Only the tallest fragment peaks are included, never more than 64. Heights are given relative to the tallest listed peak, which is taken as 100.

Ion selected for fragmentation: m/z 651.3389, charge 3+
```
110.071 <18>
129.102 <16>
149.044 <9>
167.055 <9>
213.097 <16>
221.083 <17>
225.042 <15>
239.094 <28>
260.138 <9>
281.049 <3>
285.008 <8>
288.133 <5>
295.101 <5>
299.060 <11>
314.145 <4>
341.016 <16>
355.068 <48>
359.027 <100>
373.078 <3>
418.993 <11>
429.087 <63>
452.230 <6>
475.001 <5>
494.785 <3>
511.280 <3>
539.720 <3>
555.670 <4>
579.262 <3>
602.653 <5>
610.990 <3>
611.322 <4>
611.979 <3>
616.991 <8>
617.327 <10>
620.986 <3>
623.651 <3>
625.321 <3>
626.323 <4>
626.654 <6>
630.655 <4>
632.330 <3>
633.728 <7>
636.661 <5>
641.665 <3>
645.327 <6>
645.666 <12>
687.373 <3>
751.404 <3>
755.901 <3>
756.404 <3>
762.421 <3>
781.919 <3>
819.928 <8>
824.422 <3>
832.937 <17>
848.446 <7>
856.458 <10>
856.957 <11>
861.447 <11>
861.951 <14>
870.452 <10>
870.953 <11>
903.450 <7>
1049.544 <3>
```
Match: TWYKRGGSLPARHQTHG
How sure: 0.90
Formula: C86H130N30O23
Theoretical neutral mass: 1950.9925 Da
Explained intensity: 27%
Bonds covered: 7 of 16
Protein: Basement membrane-specific heparan sulfate proteoglycan core protein (HSPG2, P98160)
Location: 2957-2973
Protein's organism: Homo sapiens
Order taken from the database: T1-W2, K4-L9, P10-R12, H16-G17
What each peak is: 213.097 y2+; 314.145 y3+; 579.262 y5+; 903.450 y8+; 452.230 y8++; 751.404 y14++; 832.937 y15++; 288.133 b2+; 1049.544 b9+; 687.373 b12++; 755.901 b13++; 819.928 b14++; 870.452 b15++; 824.422 y15-NH3++; 861.447 b15-H2O++; 861.951 b15-NH3++; 260.138 a2+; 645.327 parent-H2O+++; 645.666 parent-NH3+++; 110.071 imm(H); 756.404 b13++ M+1; 870.953 b15++ M+1

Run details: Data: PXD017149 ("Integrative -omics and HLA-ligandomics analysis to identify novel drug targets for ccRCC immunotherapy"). This one is from Homo sapiens. The sample: material: tumor tissue; clinical group: clear cell renal cell carcinoma; extract: HLA class II peptides (Tü39 and L243 immunoprecipitation). These peptides were analyzed without prior protease digestion. Precursors were fragmented using HCD; instrument: LTQ Orbitrap.